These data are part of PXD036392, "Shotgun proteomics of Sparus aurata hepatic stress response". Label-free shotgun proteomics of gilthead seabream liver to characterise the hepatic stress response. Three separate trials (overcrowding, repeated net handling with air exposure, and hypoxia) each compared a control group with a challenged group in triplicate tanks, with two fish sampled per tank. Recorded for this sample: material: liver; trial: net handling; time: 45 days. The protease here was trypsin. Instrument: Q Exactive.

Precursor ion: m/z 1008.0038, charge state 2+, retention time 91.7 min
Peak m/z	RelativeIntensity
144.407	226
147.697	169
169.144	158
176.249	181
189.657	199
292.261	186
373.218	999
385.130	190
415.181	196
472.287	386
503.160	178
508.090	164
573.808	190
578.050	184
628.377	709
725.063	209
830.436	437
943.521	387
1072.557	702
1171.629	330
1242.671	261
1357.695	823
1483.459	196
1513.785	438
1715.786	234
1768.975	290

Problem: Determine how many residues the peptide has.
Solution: A total of 20 residues.

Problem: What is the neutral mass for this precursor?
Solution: 2013.993 Da, obtained as 2 × (m/z − 1.00728).

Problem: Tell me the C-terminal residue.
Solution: The residue is arginine (R).

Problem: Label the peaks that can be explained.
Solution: y3 at 373.218, y4 at 472.287, y6 at 628.377, y8 at 830.436, y9 at 943.521, y10 at 1072.557, y11 at 1171.629, y12 at 1242.671, y13 at 1357.695, y15 at 1513.785, b4 at 415.181

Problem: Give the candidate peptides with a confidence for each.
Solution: VAEDSGVDAVELSDGVVPTR (secure, 99%)

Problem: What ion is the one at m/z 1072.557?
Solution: The peak at m/z 1072.557 is the ion y10, which here means the last 10 residues (ELSDGVVPTR), charge 1+.

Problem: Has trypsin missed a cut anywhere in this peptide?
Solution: The peptide contains none.